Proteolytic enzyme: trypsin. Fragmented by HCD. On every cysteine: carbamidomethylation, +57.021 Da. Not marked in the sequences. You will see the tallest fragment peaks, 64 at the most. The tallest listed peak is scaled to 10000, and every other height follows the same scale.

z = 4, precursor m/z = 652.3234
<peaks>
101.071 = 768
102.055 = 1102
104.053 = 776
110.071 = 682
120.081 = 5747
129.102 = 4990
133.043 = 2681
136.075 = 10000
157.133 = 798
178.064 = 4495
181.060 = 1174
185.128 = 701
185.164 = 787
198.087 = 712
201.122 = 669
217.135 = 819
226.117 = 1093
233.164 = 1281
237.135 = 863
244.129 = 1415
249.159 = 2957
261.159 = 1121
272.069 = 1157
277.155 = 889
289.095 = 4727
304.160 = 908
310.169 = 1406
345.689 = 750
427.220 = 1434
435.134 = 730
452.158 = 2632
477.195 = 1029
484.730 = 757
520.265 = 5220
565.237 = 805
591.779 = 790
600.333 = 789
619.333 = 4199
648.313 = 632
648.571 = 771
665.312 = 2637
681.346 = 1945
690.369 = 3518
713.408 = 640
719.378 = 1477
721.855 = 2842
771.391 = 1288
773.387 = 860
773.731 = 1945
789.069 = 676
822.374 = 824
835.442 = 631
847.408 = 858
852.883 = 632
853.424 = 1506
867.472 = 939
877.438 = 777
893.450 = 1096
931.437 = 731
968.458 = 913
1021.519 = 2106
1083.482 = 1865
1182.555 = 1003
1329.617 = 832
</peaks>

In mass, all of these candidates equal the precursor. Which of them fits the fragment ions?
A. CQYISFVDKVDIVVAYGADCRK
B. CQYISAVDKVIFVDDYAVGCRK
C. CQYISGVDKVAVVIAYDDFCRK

Option B: CQYISAVDKVIFVDDYAVGCRK. The b and y ion matches total 6 for A, 23 for B and 6 for C.

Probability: 99%
Peak labels:
- imm(Q), 101.071
- imm(F), 120.081
- y1-H2O, 129.102
- a1, 133.043
- imm(Y), 136.075
- int. IS, 201.122
- int. IF-CO, 233.164
- int. DK, 244.129
- int. YI-CO, 249.159
- int. IF, 261.159
- b2-NH3, 272.069
- int. YI, 277.155
- b2, 289.095
- y5++, 310.169
- y6++, 345.689
- y7++, 427.220
- b3-NH3, 435.134
- b3, 452.158
- int. FVDD, 477.195
- y8++, 484.730
- y4, 520.265
- b4, 565.237
- y10++, 591.779
- y5, 619.333
- y11++, 665.312
- y18+++, 681.346
- y6, 690.369
- y12++, 721.855
- y13++, 771.391
- b7, 822.374
- y14++, 835.442
- y7, 853.424
- y8, 968.458
- y18++, 1021.519
- y9, 1083.482
- y10, 1182.555
- y11, 1329.617